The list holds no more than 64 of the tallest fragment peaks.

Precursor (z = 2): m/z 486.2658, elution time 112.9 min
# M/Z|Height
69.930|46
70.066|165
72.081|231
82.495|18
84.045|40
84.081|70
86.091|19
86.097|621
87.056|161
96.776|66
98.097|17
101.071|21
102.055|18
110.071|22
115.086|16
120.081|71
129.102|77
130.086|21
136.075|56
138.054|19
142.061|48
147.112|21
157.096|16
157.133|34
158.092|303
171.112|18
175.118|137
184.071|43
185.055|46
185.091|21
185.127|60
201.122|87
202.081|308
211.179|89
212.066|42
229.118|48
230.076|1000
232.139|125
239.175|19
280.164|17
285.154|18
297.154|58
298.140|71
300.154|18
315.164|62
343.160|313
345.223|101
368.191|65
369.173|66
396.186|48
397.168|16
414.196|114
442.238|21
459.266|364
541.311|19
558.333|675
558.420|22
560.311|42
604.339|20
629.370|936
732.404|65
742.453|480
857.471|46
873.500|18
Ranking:
1. (cam)-GDLAVNIGR, probability 0.70
2. GD(cam)LAVNIGR, probability 0.15
Positional isomers that this scan does not fully resolve.
Interpreted peaks (first sequence): 175.118 y1 +R | 232.139 y2 +G | 345.223 y3 +I | 459.266 y4 +N | 558.333 y5 +V | 629.370 y6 +A | 742.453 y7 +L | 857.471 y8 +D | 230.076 b2 +(cam)-GD | 343.160 b3 +L | 414.196 b4 +A | 158.092 y1-NH3 | 442.238 y4-NH3 | 541.311 y5-NH3 | 212.066 b2-H2O | 396.186 b4-H2O | 87.056 a1 | 202.081 a2 | 315.164 a3 | 157.133 internal LA-CO | 171.112 internal AV | 185.127 internal LA | 201.122 internal DL-CO | 229.118 internal DL | 285.154 internal AVN | 300.154 internal DLA | 72.081 imm(V) | 86.097 imm(L/I)

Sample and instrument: Digestion protease: trypsin. Fragmentation was carried out by HCD, with Q Exactive as the instrument.